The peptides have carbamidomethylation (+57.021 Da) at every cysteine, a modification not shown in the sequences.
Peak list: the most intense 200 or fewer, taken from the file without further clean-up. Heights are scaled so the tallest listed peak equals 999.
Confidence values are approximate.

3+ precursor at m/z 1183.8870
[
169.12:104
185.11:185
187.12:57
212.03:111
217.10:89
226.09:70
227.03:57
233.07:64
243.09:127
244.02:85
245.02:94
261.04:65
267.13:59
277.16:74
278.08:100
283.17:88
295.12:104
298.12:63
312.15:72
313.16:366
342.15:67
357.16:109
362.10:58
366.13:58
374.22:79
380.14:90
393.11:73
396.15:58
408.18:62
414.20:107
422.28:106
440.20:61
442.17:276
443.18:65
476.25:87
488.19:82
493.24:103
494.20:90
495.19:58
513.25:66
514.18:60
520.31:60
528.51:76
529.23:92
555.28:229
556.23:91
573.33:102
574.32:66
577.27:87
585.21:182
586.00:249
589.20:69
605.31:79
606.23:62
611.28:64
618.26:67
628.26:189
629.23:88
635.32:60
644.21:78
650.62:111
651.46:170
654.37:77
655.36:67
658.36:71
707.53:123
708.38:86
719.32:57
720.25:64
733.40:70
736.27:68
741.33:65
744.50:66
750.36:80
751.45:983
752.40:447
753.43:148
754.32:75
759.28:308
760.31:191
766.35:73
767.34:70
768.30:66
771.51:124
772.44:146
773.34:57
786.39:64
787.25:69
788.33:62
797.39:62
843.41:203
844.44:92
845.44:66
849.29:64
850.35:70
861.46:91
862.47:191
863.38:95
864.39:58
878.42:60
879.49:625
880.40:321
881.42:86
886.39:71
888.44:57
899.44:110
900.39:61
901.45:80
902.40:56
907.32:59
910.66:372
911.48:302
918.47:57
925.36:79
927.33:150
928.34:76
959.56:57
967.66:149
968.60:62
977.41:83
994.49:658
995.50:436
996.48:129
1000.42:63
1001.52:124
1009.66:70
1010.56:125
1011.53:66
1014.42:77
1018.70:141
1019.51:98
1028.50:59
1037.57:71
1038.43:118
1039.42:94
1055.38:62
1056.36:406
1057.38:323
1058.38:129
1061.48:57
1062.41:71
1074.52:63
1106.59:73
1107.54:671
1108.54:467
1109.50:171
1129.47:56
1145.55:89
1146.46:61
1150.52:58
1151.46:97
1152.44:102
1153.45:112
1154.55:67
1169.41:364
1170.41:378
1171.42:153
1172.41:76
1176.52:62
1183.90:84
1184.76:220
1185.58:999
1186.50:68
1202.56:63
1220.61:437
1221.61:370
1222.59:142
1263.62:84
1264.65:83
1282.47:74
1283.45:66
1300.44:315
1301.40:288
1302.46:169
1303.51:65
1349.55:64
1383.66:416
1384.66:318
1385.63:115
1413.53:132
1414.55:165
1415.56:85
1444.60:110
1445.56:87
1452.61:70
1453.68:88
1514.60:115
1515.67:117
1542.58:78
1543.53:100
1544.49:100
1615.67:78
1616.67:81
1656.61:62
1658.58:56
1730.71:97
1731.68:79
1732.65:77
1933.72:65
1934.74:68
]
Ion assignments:
185.11,y1
278.08,y4++
295.12,y2-H2O
313.16,y2
396.15,b4-H2O
414.20,b4
440.20,y7++
442.17,y3
443.18,y3 13C
555.28,y4
556.23,y4 13C
644.21,b6
654.37,y5
733.40,y6-H2O
741.33,b7-H2O
751.45,y6
752.40,y6 13C
759.28,b7
760.31,b7 13C
861.46,y7-H2O
879.49,y7
880.40,y7 13C
901.45,b16-H2O++
910.66,b16++
927.33,b9
928.34,b9 13C
977.41,y8-NH3
994.49,y8
995.50,y8 13C
1018.70,b18++
1038.43,b10-H2O
1039.42,b10-H2O 13C
1056.36,b10
1057.38,b10 13C
1107.54,y9
1108.54,y9 13C
1151.46,b11-H2O
1152.44,b11-NH3
1169.41,b11
1220.61,y10
1221.61,y10 13C
1282.47,b12-H2O
1300.44,b12
1301.40,b12 13C
1383.66,y11
1384.66,y11 13C
1413.53,b13
1453.68,y24++
1514.60,a14 or y12
1542.58,b14
1656.61,b15
1730.71,y14
1731.68,y14 13C
Ranking:
1. MPGQTEDPAELMLENYDTMYLLDQPVLEQR[Label:13C(6)15N(4)] | 0.99
PTMs: a heavy SILAC label on R30 | Formula: C147[13C]6H239N33[15N]4O53S3 | Theoretical neutral mass: 3548.6389 Da | Error: +0.1 ppm | Protein match: Ribosomal biogenesis protein LAS1L (LAS1L, Q9Y4W2) | Position in protein: 655-684 | Species: Homo sapiens | Order not fixed by the main ion series: M1-Q4, T5-E6, P8-A9, D17-T18

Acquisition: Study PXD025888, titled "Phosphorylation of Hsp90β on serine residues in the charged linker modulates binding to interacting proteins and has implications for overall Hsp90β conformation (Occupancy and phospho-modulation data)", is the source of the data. The sample originates from Homo sapiens. Spectra were acquired on Orbitrap Fusion. Low-resolution MS/MS; allow 0.5 m/z on fragment masses.